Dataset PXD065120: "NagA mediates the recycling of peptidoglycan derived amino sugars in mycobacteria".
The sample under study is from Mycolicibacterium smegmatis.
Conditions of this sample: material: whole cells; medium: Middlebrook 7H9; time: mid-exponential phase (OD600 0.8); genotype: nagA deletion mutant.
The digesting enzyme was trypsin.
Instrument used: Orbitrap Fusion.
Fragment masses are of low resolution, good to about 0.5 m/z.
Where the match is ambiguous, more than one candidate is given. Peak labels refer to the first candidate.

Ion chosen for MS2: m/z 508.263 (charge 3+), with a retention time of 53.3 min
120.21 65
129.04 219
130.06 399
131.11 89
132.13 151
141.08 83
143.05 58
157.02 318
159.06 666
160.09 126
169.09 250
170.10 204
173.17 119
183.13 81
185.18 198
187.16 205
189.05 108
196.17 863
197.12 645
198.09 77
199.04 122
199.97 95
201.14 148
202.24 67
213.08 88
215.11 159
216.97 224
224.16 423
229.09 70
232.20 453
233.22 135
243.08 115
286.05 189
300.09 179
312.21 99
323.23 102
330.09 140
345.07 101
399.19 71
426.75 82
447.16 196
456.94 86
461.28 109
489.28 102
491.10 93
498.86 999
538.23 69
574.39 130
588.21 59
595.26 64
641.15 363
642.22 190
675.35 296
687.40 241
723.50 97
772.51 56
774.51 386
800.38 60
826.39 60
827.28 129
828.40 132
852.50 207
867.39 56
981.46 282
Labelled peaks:
447.16: y4
224.16: y4++
723.50: y6 +FE
852.50: y7 +E
426.75: y7++
981.46: y8 +E
491.10: y8++
201.14: b2 +IS
330.09: b3 +E
800.38: b7
157.02: y1-H2O
588.21: y10-H2O++
183.13: b2-H2O
312.21: b3-H2O
173.17: a2
120.21: imm(F)
ID: ISELVEEFESGKR (prob. 98%)
Mods: none
Monoisotopic mass: 1521.7675 Da
Share of listed intensity explained: 20%
Backbone bonds with an ion: 6 of 12
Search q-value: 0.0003
Organism: Mycolicibacterium smegmatis
Measured neutral mass: 1521.767 Da
Residues the ladder does not order: I1-S2, L4-V5, F8-E9, S10-R13